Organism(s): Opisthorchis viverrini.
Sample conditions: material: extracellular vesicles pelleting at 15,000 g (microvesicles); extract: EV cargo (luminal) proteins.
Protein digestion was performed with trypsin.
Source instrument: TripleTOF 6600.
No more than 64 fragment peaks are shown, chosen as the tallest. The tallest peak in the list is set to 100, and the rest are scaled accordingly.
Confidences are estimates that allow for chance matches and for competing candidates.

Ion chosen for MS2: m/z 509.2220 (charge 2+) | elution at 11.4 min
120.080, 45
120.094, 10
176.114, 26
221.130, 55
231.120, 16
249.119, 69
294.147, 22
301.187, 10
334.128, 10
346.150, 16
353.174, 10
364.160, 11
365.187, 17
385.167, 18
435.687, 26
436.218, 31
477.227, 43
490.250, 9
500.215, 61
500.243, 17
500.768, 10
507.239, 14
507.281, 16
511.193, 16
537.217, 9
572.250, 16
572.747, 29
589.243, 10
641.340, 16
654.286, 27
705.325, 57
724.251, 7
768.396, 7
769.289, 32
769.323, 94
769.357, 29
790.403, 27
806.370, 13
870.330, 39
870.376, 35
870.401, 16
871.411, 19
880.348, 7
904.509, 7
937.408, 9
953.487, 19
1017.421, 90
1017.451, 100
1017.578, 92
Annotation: 120.080 = Imm-F | 221.130 = a2 | 249.119 = b2 | 294.147 = y2 | 301.187 = y3-CH4SO | 365.187 = y3 | 385.167 = y7²⁺ | 435.687 = y8²⁺ | 436.218 = y4 | 477.227 = precursor-CH4SO²⁺ | 500.215 = precursor-H2O²⁺ | 511.193 = b4 | 654.286 = y6 | 705.325 = y7-CH4SO | 769.323 = y7 | 806.370 = y8-CH4SO | 870.376 = y8
Candidate: FTDM[Oxidation]AAAM[Oxidation]K
Certainty: 99%
Alternatives: nothing close
Mods: oxidation on M4 and oxidation on M8
Calculated monoisotopic mass: 1016.4307 Da
Error: -1.2 ppm
Backbone bonds with an ion: 7 of 8
Source protein: 14-3-3 domain-containing protein (T265_06616, A0A074ZFH9)
Residues: 155-163
Taxon: Opisthorchis viverrini
Order not fixed by the main ion series: M8-K9